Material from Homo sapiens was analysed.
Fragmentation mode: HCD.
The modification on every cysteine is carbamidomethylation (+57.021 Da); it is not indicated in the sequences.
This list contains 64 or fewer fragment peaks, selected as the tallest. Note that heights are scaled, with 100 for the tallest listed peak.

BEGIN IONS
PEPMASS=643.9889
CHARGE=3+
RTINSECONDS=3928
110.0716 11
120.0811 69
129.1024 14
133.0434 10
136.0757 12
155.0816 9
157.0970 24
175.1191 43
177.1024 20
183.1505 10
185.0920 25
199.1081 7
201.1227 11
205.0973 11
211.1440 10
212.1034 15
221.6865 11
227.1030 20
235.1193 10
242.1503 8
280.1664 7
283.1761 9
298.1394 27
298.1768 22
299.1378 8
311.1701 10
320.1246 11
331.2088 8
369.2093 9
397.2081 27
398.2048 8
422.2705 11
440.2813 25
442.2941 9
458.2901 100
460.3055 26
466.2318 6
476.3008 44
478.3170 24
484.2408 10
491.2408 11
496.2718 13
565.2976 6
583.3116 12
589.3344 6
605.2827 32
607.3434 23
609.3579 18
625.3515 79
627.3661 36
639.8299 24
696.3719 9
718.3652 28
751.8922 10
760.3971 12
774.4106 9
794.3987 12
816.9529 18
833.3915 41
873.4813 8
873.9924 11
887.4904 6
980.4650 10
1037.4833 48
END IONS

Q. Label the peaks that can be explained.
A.
y1 +R 175.1191
y3 +GV 331.2088
y4 +C 491.2408
y5 +N 605.2827
y6 +I 718.3652
y7 +D 833.3915
y8 +F 980.4650
y9 +G 1037.4833
b2 +PE 227.1030
b3 +A 298.1394
b4 +V 397.2081
b5 +V 496.2718
b6 +S 583.3116
b9 +PGG 794.3987
b6-H2O 565.2976
a2 199.1081
internal PGG 212.1034
internal PGGV 311.1701
internal GFD 320.1246
imm F 120.0811
imm C(cam) 133.0434

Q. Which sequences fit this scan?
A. PEAVVSPGGVGFDINCGVR - very high, 99%

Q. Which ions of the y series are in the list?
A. y1, y3, y4, y5, y6, y7, y8 and y9.

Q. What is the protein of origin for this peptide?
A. RNA-splicing ligase RtcB homolog (RTCB, Q9Y3I0), residues 107 to 125.